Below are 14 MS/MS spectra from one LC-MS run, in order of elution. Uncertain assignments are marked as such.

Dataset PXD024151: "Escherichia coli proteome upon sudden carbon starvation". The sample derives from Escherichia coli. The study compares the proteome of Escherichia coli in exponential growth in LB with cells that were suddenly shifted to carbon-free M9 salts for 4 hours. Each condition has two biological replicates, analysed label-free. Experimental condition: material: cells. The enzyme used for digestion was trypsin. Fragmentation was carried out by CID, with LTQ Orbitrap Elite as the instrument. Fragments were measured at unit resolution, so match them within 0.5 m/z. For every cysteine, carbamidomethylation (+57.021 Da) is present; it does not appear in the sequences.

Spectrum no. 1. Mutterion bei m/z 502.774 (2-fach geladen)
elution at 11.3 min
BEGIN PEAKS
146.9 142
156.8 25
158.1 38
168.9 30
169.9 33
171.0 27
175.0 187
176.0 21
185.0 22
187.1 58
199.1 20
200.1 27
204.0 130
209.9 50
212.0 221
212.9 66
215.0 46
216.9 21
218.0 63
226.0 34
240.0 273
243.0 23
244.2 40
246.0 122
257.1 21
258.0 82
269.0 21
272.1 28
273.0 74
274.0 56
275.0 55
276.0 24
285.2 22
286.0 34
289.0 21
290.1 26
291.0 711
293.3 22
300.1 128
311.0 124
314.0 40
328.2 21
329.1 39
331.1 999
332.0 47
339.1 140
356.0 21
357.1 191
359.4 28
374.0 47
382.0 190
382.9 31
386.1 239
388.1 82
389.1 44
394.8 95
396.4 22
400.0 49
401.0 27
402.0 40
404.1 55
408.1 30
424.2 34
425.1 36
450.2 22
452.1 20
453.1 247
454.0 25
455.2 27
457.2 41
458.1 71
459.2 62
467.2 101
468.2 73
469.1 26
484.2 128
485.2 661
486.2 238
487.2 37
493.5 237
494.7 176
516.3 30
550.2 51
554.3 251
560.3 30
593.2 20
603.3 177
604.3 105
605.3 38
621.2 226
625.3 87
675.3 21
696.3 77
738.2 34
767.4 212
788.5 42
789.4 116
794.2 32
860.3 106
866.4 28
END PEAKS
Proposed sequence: TDNNTALKK 99%
Theoretical neutral mass: 1003.5298 Da
Protein: Ferric uptake regulation protein (fur, P0A9B1)
Fragment ions: y1 (146.9), y3 (388.1), y5 (560.3), y7 (788.5), y7++ (394.8), b3 (331.1), b2-H2O (199.1), b3-NH3 (314.0)

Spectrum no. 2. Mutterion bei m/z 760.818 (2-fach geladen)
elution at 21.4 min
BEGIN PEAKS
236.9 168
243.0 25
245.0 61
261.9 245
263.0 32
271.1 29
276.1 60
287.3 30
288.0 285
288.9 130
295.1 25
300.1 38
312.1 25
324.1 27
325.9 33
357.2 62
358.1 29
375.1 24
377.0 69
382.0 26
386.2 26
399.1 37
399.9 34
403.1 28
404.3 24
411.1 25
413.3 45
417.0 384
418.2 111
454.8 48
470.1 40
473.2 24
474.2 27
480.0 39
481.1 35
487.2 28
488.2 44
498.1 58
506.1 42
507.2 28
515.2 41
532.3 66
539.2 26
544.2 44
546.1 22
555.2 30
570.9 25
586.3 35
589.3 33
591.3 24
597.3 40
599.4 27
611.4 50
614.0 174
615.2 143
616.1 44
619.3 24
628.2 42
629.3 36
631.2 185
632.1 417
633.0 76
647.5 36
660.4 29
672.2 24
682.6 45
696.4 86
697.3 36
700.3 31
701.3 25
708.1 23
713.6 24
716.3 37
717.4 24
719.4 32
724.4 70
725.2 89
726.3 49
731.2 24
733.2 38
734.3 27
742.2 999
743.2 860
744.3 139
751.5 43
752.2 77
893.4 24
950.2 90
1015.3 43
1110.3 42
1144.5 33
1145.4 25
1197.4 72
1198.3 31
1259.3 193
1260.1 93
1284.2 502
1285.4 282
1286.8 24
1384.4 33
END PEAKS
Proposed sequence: HVSSCGCNIEDSR 99%
Theoretical neutral mass: 1519.6144 Da
Protein: Glycine cleavage system transcriptional repressor (gcvR, P0A9I3)
Fragment ions: y2 (261.9), y3 (377.0), y4 (506.1), y6 (733.2), y8 (950.2), y9 (1110.3), y10 (1197.4), y11 (1284.2), b2 (236.9), b3 (324.1), b4 (411.1), b9 (1015.3), b11 (1259.3), y2-NH3 (245.0), y10 isotope (1198.3), b11 isotope (1260.1), y11 isotope (1285.4)

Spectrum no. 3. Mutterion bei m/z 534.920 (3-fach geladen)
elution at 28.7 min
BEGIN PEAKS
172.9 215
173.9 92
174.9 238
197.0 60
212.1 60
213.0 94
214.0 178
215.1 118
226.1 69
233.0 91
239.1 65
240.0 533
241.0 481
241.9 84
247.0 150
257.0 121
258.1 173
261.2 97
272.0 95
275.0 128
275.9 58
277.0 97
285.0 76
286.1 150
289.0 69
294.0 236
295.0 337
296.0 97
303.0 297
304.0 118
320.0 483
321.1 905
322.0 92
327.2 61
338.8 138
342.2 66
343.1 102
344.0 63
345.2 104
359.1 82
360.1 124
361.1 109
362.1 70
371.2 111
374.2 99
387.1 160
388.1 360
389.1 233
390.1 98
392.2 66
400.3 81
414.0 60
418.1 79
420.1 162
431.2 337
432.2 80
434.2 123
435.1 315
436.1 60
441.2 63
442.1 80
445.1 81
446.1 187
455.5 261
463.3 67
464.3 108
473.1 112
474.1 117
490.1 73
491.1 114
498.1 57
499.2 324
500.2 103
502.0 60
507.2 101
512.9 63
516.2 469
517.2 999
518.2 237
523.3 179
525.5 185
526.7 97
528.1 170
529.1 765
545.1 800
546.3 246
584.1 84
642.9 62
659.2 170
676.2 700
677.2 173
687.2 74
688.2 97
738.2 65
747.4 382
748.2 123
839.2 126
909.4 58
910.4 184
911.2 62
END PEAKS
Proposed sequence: QTDKQYYMNQQR 99%
Theoretical neutral mass: 1601.7256 Da
Protein: Phosphoethanolamine transferase EptC (eptC, P0CB39)
Fragment ions: y1 (174.9), y2 (303.0), y3 (431.2), y4 (545.1), y5 (676.2), y6 (839.2), y10++ (687.2), b4 (473.1), b7++ (464.3), y2-NH3 (286.1), y5-NH3 (659.2), b2-NH3 (213.0), b5-NH3 (584.1), a4 (445.1), parent-H2O+++ (529.1), y3 isotope (432.2), y4 isotope (546.3), y5 isotope (677.2)

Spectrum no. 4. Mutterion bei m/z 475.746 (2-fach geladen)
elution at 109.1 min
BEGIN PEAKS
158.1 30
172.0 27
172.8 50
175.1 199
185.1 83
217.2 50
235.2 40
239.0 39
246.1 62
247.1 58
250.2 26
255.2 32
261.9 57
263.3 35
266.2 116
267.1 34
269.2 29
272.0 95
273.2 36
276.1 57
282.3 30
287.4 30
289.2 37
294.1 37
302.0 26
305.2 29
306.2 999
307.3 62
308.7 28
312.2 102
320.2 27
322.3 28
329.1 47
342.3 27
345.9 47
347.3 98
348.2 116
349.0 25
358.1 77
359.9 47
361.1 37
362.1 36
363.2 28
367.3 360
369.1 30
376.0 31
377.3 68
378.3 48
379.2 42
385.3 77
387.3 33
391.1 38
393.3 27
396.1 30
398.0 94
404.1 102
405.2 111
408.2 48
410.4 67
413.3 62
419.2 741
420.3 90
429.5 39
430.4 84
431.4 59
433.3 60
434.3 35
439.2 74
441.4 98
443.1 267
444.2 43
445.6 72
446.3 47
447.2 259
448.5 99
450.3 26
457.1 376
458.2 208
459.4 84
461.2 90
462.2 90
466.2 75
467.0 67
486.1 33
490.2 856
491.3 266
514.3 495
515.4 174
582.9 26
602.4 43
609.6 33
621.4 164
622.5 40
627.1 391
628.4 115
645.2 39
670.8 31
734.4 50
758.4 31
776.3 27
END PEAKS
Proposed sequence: ESLMALMR 99%
Theoretical neutral mass: 949.4725 Da
Protein: Regulatory protein SdiA (sdiA, P07026)
Fragment ions: y1 (175.1), y2 (306.2), y3 (419.2), y4 (490.2), y6 (734.4), b4 (461.2), b6 (645.2), b7 (776.3), y1-NH3 (158.1), b3-H2O (312.2), b4-H2O (443.1), b5-H2O (514.3), b7-H2O (758.4), y3 isotope (420.3), b4-H2O isotope (444.2), y4 isotope (491.3), b5-H2O isotope (515.4)

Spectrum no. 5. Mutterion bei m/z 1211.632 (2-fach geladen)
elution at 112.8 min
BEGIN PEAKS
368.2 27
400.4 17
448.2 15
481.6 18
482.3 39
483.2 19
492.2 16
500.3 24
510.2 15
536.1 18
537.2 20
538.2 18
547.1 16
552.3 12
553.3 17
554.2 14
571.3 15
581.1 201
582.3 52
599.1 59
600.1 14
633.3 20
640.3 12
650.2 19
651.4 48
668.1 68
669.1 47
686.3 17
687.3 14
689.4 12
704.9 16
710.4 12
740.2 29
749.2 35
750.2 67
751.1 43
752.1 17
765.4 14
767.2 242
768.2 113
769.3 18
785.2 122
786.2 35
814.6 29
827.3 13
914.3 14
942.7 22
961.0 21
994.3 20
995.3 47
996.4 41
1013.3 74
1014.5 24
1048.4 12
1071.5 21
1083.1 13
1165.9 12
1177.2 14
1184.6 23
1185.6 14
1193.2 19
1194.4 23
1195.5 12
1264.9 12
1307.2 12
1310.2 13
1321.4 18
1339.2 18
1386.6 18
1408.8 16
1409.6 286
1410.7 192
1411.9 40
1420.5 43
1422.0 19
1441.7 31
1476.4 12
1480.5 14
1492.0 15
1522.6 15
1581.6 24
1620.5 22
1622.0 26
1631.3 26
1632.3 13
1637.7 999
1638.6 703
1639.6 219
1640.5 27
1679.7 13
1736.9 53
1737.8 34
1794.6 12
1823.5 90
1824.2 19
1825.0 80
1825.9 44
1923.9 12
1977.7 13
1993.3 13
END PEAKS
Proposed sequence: EQQNVSVPMPQLEQANQALVAK 99%
Theoretical neutral mass: 2421.2322 Da
Protein: Penicillin-binding protein 1A (mrcA, P02918)
Fragment ions: y10 (1071.5), y11 (1184.6), y13 (1409.6), y15 (1637.7), y16 (1736.9), b5 (599.1), b7 (785.2), b9 (1013.3), b3-H2O (368.2), b5-H2O (581.1), b6-H2O (668.1), b7-H2O (767.2), b9-H2O (995.3), b5 isotope (600.1), b7 isotope (786.2), b9 isotope (1014.5), y11 isotope (1185.6), y13 isotope (1410.7), y15 isotope (1638.6), y16 isotope (1737.8)

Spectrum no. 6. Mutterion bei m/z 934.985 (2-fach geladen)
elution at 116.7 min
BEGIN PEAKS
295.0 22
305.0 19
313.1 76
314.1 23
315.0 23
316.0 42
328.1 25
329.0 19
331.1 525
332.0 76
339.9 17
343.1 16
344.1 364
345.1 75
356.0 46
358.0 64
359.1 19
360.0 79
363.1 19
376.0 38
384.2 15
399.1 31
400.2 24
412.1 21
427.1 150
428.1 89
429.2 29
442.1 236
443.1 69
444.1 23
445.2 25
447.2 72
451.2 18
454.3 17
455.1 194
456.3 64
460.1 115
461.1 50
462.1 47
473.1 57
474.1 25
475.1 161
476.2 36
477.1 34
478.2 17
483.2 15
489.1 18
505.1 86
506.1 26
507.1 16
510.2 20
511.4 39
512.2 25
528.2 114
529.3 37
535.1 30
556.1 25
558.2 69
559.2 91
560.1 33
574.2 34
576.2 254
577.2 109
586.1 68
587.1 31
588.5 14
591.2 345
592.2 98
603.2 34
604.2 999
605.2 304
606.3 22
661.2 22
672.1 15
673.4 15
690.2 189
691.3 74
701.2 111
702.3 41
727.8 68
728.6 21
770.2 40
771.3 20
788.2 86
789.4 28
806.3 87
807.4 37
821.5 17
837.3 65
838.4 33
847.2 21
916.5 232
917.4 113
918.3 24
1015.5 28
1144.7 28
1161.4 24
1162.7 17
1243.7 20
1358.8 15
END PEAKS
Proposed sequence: LDWPPVSSVNISNPTSR 70%
Fragment ions: y4 (460.1), y5 (574.2), y6 (661.2), y12-NH3 (1243.7), b5-H2O (591.2), b6-H2O (690.2), b5-H2O isotope (592.2), b6-H2O isotope (691.3)

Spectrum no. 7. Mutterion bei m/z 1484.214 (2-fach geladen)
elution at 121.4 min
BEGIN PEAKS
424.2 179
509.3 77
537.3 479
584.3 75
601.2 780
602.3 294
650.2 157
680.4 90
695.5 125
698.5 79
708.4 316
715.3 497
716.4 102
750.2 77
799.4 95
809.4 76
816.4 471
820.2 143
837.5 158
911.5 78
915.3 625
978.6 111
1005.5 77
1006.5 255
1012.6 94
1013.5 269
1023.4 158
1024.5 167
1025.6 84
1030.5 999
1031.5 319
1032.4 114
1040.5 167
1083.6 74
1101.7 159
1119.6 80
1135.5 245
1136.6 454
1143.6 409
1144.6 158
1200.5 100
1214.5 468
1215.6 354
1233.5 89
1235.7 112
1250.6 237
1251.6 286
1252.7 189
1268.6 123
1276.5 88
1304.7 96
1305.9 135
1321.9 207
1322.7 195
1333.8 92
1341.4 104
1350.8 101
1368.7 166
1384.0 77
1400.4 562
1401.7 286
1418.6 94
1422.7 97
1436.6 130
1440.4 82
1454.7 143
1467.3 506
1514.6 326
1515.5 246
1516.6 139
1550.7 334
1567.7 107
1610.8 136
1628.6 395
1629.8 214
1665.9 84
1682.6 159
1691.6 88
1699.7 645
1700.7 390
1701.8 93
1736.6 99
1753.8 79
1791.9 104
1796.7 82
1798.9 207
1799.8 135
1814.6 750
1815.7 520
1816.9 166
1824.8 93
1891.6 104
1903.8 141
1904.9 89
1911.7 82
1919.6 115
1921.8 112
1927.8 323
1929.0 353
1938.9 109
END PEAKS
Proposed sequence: QQALINGEWLDANNGEAIDVTNPANGDK 90%
Theoretical neutral mass: 2966.4006 Da
Protein: Succinate-semialdehyde dehydrogenase [NADP(+)] GabD (gabD, P25526)
Fragment ions: y6 (601.2), y7 (715.3), y8 (816.4), y9 (915.3), y10 (1030.5), y11 (1143.6), y12 (1214.5), y14 (1400.4), y15 (1514.6), y16 (1628.6), y17 (1699.7), y18 (1814.6), y19 (1927.8), b9 (1040.5), b11 (1268.6), b14 (1567.7), b16 (1753.8), b17 (1824.8), y6-NH3 (584.3), y8-NH3 (799.4), y17-NH3 (1682.6), b4-NH3 (424.2), b5-NH3 (537.3), b6-H2O (650.2), b9-NH3 (1023.4), b10-H2O (1135.5), b10-NH3 (1136.6), b11-H2O (1250.6), b11-NH3 (1251.6), b13-NH3 (1436.6), y18-H2O or a17 (1796.7), y6 isotope (602.3), y7 isotope (716.4), y10 isotope (1031.5), y11 isotope (1144.6), y12 isotope (1215.6), b11-NH3 isotope (1252.7), y15 isotope (1515.5), y16 isotope (1629.8), y17 isotope (1700.7), y18 isotope (1815.7)

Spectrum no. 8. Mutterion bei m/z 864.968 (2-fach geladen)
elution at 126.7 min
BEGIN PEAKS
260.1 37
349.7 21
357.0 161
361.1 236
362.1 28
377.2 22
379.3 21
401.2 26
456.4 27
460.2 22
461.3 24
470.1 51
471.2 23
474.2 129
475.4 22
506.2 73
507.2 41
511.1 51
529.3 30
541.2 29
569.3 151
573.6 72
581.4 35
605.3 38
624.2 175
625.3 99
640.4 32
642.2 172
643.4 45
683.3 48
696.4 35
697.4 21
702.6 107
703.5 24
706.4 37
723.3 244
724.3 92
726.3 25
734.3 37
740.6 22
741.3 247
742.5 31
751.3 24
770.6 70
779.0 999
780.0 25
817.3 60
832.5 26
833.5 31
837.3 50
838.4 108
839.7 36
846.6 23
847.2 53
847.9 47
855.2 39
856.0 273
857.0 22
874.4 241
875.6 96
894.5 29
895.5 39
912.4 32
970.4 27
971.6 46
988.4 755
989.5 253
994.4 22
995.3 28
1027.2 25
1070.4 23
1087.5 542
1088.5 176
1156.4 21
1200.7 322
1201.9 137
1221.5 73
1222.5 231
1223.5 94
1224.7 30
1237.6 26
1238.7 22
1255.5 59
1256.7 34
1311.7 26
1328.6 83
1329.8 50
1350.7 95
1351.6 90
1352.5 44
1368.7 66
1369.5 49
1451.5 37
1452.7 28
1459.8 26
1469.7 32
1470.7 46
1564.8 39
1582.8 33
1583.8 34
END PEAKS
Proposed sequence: ATPMQLVNGDEVLTLK 99%
Theoretical neutral mass: 1727.9128 Da
Protein: 23S rRNA 5-hydroxycytidine C2501 synthase (rlhA, P76104)
Fragment ions: y2 (260.1), y3 (361.1), y4 (474.2), y7 (817.3), y8 (874.4), y9 (988.4), y10 (1087.5), y11 (1200.7), y12 (1328.6), y13 (1459.8), y14++ (779.0), b4 (401.2), b6 (642.2), b7 (741.3), b9 (912.4), b11 (1156.4), b12 (1255.5), b13 (1368.7), b14 (1469.7), b15 (1582.8), y9-H2O (970.4), y12-NH3 (1311.7), b5-H2O (511.1), b6-H2O (624.2), b7-H2O (723.3), b8-H2O (837.3), b8-NH3 (838.4), b12-H2O (1237.6), b13-H2O (1350.7), b15-H2O (1564.8), parent-H2O++ (856.0), y3 isotope (362.1), y4 isotope (475.4), b6 isotope (643.4), b7 isotope (742.5), y9 isotope (989.5), y10 isotope (1088.5), y11 isotope (1201.9), b12-H2O isotope (1238.7), b12 isotope (1256.7), b13-H2O isotope (1351.6), b13 isotope (1369.5), b15 isotope (1583.8)

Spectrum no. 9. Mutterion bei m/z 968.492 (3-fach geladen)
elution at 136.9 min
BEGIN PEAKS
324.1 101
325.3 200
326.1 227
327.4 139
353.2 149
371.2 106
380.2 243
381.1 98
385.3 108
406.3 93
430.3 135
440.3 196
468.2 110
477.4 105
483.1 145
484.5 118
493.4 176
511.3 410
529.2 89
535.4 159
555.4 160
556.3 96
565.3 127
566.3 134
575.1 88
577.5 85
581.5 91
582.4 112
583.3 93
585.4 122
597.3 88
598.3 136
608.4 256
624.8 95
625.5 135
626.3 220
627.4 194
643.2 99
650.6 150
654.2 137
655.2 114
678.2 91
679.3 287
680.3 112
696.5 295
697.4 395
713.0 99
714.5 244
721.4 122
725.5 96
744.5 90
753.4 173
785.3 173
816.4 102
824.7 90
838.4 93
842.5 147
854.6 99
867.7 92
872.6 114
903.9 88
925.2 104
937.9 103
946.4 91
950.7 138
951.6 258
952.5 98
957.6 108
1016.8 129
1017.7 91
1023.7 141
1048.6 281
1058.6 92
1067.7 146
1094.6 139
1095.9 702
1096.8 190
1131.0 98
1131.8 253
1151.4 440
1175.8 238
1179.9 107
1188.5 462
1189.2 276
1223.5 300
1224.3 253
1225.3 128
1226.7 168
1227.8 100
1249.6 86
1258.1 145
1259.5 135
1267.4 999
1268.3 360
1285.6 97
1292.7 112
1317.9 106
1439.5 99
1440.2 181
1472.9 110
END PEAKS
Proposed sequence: VGTISANAGTNLGSLEEQLAQKADEMGAK 90%
Theoretical neutral mass: 2902.4342 Da
Protein: Multiple stress resistance protein BhsA (bhsA, P0AB42)
Fragment ions: y4 (406.3), y5 (535.4), y7 (721.4), y10 (1048.6), y19++ (1016.8), y21++ (1095.9), y22++ (1131.0), y23++ (1188.5), y24++ (1223.5), y25++ (1267.4), b4 (371.2), b6 (529.2), b8 (714.5), b25++ (1249.6), b4-H2O (353.2), b5-H2O (440.3), b6-H2O (511.3), b7-NH3 (626.3), b8-NH3 (697.4), b9-H2O (753.4)

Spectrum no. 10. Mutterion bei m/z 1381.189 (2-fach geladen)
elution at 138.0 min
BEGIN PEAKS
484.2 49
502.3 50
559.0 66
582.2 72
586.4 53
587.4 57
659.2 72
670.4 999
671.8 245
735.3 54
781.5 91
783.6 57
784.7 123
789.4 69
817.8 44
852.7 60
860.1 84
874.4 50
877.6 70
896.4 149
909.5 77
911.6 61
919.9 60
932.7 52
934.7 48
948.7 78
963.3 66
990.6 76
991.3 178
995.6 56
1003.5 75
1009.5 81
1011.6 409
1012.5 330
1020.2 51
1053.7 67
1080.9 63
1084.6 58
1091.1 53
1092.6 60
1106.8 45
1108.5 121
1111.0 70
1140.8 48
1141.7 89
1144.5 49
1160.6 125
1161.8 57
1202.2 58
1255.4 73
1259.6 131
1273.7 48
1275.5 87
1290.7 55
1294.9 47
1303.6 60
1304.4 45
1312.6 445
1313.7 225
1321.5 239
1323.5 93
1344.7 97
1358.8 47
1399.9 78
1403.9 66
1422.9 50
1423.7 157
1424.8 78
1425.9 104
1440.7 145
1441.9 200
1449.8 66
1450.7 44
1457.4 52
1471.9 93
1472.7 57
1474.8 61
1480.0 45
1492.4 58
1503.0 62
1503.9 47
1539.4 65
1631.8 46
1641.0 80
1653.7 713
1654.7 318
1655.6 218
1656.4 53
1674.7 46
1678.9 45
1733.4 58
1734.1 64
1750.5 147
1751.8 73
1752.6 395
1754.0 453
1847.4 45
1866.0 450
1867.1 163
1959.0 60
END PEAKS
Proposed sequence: CAFSDDTVIVNVQGDEPMIPATIIR 99%
Theoretical neutral mass: 2760.3463 Da
Protein: 3-deoxy-manno-octulosonate cytidylyltransferase (kdsB, Q8XDG6)
Fragment ions: y4 (502.3), y6 (670.4), y7 (783.6), y9 (1011.6), y10 (1140.8), y12 (1312.6), y13 (1440.7), y15 (1653.7), y16 (1752.6), y17 (1866.0), y20++ (1091.1), b8 (896.4), b9 (1009.5), b10 (1108.5), b12 (1321.5), b13 (1449.8), b16 (1750.5), y13-H2O (1422.9), y13-NH3 (1423.7), b9-H2O (991.3), b12-H2O (1303.6), y9 isotope (1012.5), b12-H2O isotope (1304.4), y12 isotope (1313.7), y13-NH3 isotope (1424.8), b13 isotope (1450.7), y15 isotope (1654.7), y17 isotope (1867.1)

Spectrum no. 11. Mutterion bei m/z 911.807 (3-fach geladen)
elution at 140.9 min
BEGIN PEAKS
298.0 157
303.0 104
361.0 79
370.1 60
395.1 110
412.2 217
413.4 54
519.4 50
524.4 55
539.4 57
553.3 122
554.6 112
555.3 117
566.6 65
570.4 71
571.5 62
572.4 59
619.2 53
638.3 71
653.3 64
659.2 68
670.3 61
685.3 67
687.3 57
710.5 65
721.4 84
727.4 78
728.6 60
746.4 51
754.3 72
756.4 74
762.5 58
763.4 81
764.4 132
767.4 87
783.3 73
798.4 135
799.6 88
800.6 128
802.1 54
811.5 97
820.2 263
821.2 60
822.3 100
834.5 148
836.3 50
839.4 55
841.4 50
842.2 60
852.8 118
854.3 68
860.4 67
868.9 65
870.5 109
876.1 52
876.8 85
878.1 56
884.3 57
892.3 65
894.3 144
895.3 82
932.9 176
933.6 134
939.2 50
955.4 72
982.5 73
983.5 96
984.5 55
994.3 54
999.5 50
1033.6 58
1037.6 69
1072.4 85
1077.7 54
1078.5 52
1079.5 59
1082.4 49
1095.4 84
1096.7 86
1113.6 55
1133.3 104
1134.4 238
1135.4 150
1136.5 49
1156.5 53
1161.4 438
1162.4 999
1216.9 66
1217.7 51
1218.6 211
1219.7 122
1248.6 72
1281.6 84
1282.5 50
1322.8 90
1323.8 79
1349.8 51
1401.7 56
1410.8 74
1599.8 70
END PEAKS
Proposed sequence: ALLNPCSLLLLDEPAASLDAHSEQR 99%
Theoretical neutral mass: 2732.3803 Da
Protein: Glutathione/L-cysteine transport system ATP-binding/permease protein CydD (cydD, P29018)
Fragment ions: y2 (303.0), y7 (842.2), y8 (955.4), y12 (1281.6), y14++ (763.4), y15++ (820.2), y16++ (876.8), y17++ (932.9), y21++ (1161.4), y22++ (1218.6), b3 (298.0), b4 (412.2), b7 (756.4), b9 (982.5), y24-H2O++ (1322.8), b4-NH3 (395.1), b10-NH3 (1078.5), b10 or y10-H2O (1095.4), b4 isotope (413.4), y12 isotope (1282.5)

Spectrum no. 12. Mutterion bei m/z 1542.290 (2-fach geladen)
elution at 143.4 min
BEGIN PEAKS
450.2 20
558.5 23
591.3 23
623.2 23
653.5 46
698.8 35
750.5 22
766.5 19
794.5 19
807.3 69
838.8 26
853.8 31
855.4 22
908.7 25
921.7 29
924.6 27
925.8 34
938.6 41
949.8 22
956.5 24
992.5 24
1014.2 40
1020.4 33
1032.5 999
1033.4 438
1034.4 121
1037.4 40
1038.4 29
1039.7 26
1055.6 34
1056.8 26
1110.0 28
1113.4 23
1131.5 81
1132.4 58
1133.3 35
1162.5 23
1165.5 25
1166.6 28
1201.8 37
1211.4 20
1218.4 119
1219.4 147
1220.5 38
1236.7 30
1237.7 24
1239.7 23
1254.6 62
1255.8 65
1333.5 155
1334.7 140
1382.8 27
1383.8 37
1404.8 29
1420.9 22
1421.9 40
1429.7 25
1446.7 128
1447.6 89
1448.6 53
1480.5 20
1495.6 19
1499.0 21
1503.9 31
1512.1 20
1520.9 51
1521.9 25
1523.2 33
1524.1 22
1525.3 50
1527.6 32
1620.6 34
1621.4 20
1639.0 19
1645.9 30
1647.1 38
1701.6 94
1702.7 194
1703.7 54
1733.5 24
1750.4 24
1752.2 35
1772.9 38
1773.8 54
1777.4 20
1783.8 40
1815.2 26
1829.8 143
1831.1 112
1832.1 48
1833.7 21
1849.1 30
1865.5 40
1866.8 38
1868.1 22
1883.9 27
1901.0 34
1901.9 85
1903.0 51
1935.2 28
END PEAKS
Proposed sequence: SALVENGIATVQAGAGVVLDSVPQSEADETR 99%
Theoretical neutral mass: 3082.5419 Da
Protein: Anthranilate synthase component 1 (trpE, P00895)
Fragment ions: y5 (591.3), y7 (807.3), y9 (1032.5), y10 (1131.5), y11 (1218.4), y12 (1333.5), y13 (1446.7), y16 (1701.6), y17 (1772.9), y18 (1829.8), y19 (1901.0), b9 (855.4), b10 (956.5), b11 (1055.6), b13 (1254.6), y10-H2O (1113.4), y14-H2O (1527.6), y19-NH3 (1883.9), b10-H2O (938.6), b12-H2O (1165.5), b12-NH3 (1166.6), b13-H2O (1236.7), y9 isotope (1033.4), b11 isotope (1056.8), y10 isotope (1132.4), y13 isotope (1447.6)

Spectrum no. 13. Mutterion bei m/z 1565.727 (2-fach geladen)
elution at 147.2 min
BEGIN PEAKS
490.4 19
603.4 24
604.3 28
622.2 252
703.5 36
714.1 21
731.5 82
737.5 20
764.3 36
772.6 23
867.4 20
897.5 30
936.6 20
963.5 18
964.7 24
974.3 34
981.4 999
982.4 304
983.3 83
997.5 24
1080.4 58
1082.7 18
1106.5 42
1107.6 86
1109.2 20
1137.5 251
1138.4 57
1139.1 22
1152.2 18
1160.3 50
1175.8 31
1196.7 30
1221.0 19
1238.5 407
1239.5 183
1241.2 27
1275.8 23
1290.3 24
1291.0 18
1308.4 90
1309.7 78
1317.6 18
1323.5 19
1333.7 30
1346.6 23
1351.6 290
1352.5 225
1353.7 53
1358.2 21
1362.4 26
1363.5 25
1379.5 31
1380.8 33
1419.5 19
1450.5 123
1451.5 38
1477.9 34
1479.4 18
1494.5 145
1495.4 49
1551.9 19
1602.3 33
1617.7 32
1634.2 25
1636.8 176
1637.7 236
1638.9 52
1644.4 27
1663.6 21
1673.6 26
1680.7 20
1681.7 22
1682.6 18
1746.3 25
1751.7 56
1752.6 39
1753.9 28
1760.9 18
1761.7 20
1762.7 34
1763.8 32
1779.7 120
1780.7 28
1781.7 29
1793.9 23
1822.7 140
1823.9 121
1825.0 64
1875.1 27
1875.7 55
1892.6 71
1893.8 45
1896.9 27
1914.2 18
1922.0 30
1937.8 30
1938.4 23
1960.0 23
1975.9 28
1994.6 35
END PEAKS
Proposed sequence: LPMNFQPYDSDADWVITGVPFDMATSGR 99%
Theoretical neutral mass: 3129.4212 Da
Protein: Agmatinase (speB, P60652)
Fragment ions: y6 (622.2), y9 (981.4), y10 (1080.4), y11 (1137.5), y12 (1238.5), y13 (1351.6), y14 (1450.5), y15 (1636.8), y17 (1822.7), y18 (1937.8), b6 (731.5), b9 (1106.5), b11 (1308.4), b12 (1379.5), b13 (1494.5), b14 (1680.7), b15 (1779.7), b16 (1892.6), y6-H2O (604.3), y13-H2O (1333.7), b8-NH3 (974.3), b12-NH3 (1362.4), b14-NH3 (1663.6), b15-NH3 (1762.7), b16-NH3 (1875.7), b17-H2O (1975.9), y9 isotope (982.4), y11 isotope (1138.4), y12 isotope (1239.5), y13 isotope (1352.5), b12-NH3 isotope (1363.5), y14 isotope (1451.5), b13 isotope (1495.4), b14 isotope (1681.7), b15-NH3 isotope (1763.8), b15 isotope (1780.7), b16 isotope (1893.8)

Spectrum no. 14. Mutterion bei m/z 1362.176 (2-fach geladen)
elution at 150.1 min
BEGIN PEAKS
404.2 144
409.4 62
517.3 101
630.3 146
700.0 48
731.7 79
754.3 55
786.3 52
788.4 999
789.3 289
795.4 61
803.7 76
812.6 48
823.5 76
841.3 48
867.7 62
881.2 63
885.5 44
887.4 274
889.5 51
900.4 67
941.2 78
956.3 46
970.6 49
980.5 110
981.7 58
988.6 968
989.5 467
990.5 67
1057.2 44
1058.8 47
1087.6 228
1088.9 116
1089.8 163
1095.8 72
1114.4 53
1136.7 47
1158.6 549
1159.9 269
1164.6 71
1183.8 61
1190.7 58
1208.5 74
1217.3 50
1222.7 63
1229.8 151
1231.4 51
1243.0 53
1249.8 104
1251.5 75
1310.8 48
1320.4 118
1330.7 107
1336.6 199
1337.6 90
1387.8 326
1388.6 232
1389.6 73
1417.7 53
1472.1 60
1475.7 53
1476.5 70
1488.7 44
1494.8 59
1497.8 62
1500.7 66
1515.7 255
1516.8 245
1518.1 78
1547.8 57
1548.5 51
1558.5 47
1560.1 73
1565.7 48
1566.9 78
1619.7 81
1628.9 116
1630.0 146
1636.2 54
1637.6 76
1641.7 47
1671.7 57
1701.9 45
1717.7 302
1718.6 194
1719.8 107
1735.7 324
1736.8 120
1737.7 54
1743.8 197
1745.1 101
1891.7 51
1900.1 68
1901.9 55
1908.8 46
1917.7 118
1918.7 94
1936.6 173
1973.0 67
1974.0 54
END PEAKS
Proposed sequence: NEICSFNDDIQGTAAVTVGTLIAASR 99%
Theoretical neutral mass: 2722.3232 Da
Protein: NAD-dependent malic enzyme (maeA, Q8XAS9)
Fragment ions: y4 (404.2), y5 (517.3), y6 (630.3), y8 (788.4), y9 (887.4), y10 (988.6), y11 (1087.6), y12 (1158.6), y13 (1229.8), y14 (1330.7), y15 (1387.8), y16 (1515.7), y17 (1628.9), y18 (1743.8), y20 (1973.0), b8 (980.5), b10 (1208.5), b11 (1336.6), b14 (1565.7), b16 (1735.7), y16-H2O (1497.8), b13-H2O (1476.5), b14-NH3 (1548.5), b15-NH3 (1619.7), b16-H2O (1717.7), y8 isotope (789.3), b8 isotope (981.7), y10 isotope (989.5), b11 isotope (1337.6), y15 isotope (1388.6), y16 isotope (1516.8), y17 isotope (1630.0), b16-H2O isotope (1718.6), b16 isotope (1736.8), y20 isotope (1974.0)